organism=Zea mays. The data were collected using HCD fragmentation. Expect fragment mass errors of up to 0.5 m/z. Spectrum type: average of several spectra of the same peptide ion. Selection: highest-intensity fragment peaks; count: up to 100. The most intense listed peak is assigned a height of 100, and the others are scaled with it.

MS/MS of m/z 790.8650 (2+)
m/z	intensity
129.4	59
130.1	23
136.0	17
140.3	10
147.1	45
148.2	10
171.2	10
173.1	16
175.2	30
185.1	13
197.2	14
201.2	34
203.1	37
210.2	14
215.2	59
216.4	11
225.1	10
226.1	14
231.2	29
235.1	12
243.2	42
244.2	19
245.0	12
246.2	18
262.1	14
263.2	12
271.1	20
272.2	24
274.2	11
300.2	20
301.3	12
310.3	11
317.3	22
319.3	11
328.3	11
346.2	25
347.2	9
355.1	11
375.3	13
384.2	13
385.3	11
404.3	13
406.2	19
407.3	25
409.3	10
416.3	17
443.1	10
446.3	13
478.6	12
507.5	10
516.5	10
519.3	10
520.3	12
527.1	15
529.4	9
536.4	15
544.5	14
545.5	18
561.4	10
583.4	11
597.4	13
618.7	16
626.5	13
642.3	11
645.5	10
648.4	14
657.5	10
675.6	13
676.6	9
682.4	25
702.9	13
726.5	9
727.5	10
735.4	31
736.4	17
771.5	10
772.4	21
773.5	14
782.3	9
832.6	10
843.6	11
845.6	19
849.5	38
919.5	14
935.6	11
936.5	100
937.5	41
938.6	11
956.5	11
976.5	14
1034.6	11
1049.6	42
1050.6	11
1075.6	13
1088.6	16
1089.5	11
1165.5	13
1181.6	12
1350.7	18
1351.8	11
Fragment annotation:
| m/z | ion |
|---|---|
| 147.1 | y1 +K |
| 246.2 | y2 +V |
| 317.3 | y3 +A |
| 416.3 | y4 +V |
| 545.5 | y5 +E |
| 682.4 | y6 +H |
| 845.6 | y7 +Y |
| 1088.6 | y9 +DQ |
| 1350.7 | y11 +DF |
| 231.2 | b2 +TE |
| 346.2 | b3 +D |
| 1165.5 | b9 |
| 130.1 | y1-NH3 |
| 956.5 | y8-NH3 |
| 328.3 | b3-H2O |
| 203.1 | a2 |
| 136.0 | imm Y |
| 1089.5 | y9 M+1 |
| 1351.8 | y11 M+1 |
Proposed sequence: TEDFDQYHEVAVK
Estimated confidence: 99%
Close rivals: none found
PTMs: none; Cleavages seen: 10 of 12; Residues whose order the peaks leave open: T1-E2, D5-Q6